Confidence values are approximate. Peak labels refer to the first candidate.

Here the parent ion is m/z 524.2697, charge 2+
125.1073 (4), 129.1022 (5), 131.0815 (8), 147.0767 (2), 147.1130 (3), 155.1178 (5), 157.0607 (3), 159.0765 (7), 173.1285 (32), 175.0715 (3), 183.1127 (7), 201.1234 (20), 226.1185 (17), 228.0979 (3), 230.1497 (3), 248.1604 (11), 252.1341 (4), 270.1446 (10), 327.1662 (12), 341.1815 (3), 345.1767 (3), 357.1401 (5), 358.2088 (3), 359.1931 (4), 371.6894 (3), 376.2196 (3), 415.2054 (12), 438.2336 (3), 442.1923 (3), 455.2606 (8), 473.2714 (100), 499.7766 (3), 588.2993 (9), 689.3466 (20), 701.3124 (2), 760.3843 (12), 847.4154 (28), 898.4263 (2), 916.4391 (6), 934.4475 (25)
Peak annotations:
  473.2714 y4+
  173.1285 a2+
  847.4154 y8+
  934.4475 y9+
  689.3466 y6+
  201.1234 b2+
  226.1185 internal PQ
  415.2054 y8-H2O++
  760.3843 y7+
  327.1662 internal PQT
  248.1604 y2+
  270.1446 b3-H2O+
  588.2993 y5+
  455.2606 y4-H2O+
  131.0815 internal SA-CO
  183.1127 b2-H2O+
  159.0765 internal SA
  916.4391 y9-H2O+
  129.1022 y1-H2O+
  359.1931 b4+
  376.2196 y3+
  147.1130 y1+
  345.1767 y6++
  442.1923 internal TDPQ
  157.0607 internal SS-H2O
  341.1815 b4-H2O+
  358.2088 y3-H2O+
  371.6894 y7-H2O++
  175.0715 internal SS
  230.1497 y2-H2O+
  147.0767 internal SS-CO
First choice: LSSATDPQTK
Estimated confidence: very strong
Other possibilities: none
Mods: none | Source protein: Protein transport protein Sec31A (SEC31A, O94979) | Residues: 1131-1140 | Species: Homo sapiens | Measured neutral mass: 1046.525 Da | Order not shown by the fragments: none

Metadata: Taxon: Homo sapiens. Fragmentation mode: HCD.